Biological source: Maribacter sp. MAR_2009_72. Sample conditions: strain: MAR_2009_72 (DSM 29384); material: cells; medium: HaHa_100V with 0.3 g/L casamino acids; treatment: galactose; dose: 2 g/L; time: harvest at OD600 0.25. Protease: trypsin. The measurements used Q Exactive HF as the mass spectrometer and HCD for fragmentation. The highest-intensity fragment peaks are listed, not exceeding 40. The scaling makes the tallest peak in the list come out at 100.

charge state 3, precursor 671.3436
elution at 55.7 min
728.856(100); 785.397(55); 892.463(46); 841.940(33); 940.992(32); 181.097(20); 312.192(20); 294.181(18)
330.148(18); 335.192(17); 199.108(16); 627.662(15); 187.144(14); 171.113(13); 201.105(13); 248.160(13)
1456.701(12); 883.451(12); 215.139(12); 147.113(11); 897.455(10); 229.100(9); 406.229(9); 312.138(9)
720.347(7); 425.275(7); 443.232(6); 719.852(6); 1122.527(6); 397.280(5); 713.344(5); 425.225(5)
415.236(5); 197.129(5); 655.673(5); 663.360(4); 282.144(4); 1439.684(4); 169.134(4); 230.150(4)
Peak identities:
147.113	y1
248.160	y2
335.192	y3
406.229	y4
713.344	y7
1456.701	y13
728.856	y13++
785.397	y14++
841.940	y15++
892.463	y16++
940.992	y17++
627.662	y17+++
229.100	b2
330.148	b3
443.232	b4
230.150	y2-H2O
1439.684	y13-NH3
719.852	y13-H2O++
720.347	y13-NH3++
883.451	y16-H2O++
312.138	b3-H2O
425.225	b4-H2O
201.105	a2
415.236	a4
169.134	internal-PV-CO
171.113	internal-PT-CO
181.097	internal-PT-H2O
187.144	internal-TI-CO
197.129	internal-PV
199.108	internal-PT
215.139	internal-TI
294.181	internal-PTI-H2O
312.192	internal-PTI
425.275	internal-PTII
Possible sequences:
* MPTIIPVRDEFGSYASTK | 99%
PTMs: none; Molecular formula: C90H142N22O28S; Bond coverage: 10 of 17; Precursor neutral mass: 2011.009 Da